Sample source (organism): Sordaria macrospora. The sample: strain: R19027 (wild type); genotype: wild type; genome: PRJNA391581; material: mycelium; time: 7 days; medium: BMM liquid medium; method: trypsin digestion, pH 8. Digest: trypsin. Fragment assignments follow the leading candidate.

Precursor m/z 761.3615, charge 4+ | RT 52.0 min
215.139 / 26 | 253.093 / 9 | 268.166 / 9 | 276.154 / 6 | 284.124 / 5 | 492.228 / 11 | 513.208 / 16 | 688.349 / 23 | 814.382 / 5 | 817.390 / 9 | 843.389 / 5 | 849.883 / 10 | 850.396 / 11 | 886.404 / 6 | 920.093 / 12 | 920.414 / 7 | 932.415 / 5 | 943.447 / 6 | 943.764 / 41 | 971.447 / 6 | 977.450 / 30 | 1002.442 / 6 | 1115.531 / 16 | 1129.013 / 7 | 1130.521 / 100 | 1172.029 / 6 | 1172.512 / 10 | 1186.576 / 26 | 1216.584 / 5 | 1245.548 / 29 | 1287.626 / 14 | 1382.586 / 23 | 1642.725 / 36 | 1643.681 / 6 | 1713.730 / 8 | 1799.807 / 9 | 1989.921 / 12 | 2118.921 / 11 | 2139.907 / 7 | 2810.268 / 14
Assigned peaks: b2 215.14; internal-HD 253.09; b3-H2O 268.17; y2 276.15; y4 492.23; internal-PYHD 513.21; y6 688.35; y7 817.39; y8 932.42; y25+++ 943.45; y10 1130.52; y20++ 1172.03; b11 1216.58; y11 1245.55; y12 1382.59; y14 1642.73; y15 1713.73; y17 1989.92; y18 2118.92; y25-H2O 2810.27
First choice: ITATEALSHEYLAPYHDPTDEPVSEEK
Est. probability: 99%
Elemental formula: C134H200N32O49
Monoisotopic mass: 3041.4142 Da
Precursor mass error: +0.9 ppm
Matched intensity: 61%
Bond coverage: 15 of 26
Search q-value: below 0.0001
Order not shown by the fragments: I1-T2, A3-L7, S8-H9, P14-Y15, P18-T19, P22-V23, S24-E25, E26-K27